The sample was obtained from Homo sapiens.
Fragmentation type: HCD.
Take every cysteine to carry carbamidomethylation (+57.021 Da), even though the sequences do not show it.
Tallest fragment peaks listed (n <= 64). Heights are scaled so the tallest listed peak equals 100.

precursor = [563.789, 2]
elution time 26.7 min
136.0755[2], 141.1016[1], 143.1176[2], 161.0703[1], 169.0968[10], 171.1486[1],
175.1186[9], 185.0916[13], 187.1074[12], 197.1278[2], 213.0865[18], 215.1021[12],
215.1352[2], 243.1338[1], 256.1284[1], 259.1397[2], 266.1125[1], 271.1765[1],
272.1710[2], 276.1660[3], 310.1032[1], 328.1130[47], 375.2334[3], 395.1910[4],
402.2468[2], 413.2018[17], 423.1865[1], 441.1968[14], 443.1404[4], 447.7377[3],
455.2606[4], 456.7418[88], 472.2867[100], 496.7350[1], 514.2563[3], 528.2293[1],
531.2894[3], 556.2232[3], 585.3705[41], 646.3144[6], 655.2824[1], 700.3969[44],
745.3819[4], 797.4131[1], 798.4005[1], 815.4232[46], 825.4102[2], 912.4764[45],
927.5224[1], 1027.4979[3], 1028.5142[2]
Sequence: VDPDDLPVTR
Posterior probability: 99%
Molecular formula: C48H79N13O18; Explained intensity: 87%; Organism: Homo sapiens; Neutral mass: 1125.563 Da; Order taken from the database: none
Ion assignments:
| m/z | ion |
|---|---|
| 175.1186 | y1 |
| 276.1660 | y2 |
| 375.2334 | y3 |
| 472.2867 | y4 |
| 585.3705 | y5 |
| 700.3969 | y6 |
| 815.4232 | y7 |
| 912.4764 | y8 |
| 456.7418 | y8++ |
| 1027.4979 | y9 |
| 514.2563 | y9++ |
| 215.1021 | b2 |
| 259.1397 | y2-NH3 |
| 455.2606 | y4-NH3 |
| 797.4131 | y7-H2O |
| 798.4005 | y7-NH3 |
| 447.7377 | y8-H2O++ |
| 187.1074 | a2 |
| 185.0916 | int. DP-CO |
| 197.1278 | int. PV |
| 213.0865 | int. DP |
| 328.1130 | int. DPD |
| 441.1968 | int. PDDL |
| 443.1404 | int. DPDD |